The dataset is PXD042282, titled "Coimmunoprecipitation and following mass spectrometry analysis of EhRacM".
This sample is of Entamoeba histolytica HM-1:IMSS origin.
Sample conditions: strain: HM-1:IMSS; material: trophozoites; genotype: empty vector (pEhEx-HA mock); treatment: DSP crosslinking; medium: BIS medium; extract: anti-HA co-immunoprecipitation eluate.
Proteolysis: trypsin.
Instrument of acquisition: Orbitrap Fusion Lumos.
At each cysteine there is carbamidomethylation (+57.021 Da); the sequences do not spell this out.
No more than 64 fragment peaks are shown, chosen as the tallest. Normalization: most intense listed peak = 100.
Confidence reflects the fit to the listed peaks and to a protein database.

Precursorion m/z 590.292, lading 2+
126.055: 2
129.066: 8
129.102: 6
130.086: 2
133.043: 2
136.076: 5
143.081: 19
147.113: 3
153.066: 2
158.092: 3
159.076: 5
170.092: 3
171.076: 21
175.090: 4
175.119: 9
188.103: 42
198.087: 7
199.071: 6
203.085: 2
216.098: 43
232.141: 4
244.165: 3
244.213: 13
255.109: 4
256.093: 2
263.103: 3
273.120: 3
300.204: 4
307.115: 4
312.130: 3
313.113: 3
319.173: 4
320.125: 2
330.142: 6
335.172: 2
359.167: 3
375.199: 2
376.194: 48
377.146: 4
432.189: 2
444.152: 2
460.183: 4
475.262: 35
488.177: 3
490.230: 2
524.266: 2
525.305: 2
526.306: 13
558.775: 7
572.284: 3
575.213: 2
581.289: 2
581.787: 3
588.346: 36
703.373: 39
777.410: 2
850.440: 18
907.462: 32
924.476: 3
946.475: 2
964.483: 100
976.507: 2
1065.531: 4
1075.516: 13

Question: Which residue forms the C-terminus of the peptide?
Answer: The residue is arginine (R).

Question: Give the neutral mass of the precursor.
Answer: 1178.569 Da. Working: subtract the proton mass 1.00728 from the m/z, then multiply by 2.

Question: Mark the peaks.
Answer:
158.092: y(1)-NH3
159.076: int(TG)
175.119: y(1)
188.103: a(2)
198.087: b(2)-H2O
199.071: b(2)-NH3
216.098: b(2)
232.141: y(2)
255.109: b(3)-H2O
256.093: b(3)-NH3
263.103: int(FD)
273.120: b(3)
312.130: b(4)-H2O
313.113: b(4)-NH3
319.173: y(3)
320.125: int(GFD)
330.142: b(4)
359.167: y(4)-NH3
376.194: y(4)
377.146: int(GGFD)
460.183: b(5)-NH3
475.262: y(5)
524.266: y(11)-H2O^2
575.213: b(6)-NH3
581.289: parent-H2O^2
581.787: parent-H2O^2 iso1
588.346: y(6)
703.373: y(7)
850.440: y(8)
907.462: y(9)
946.475: y(10)-H2O
964.483: y(10)
1065.531: y(11)

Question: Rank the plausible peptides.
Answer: NTGGFDLVGSGR
Match confidence: confident

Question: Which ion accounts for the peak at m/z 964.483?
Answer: Peak at m/z 964.483, assigned y(10): the last 10 residues (GGFDLVGSGR), charge 1+.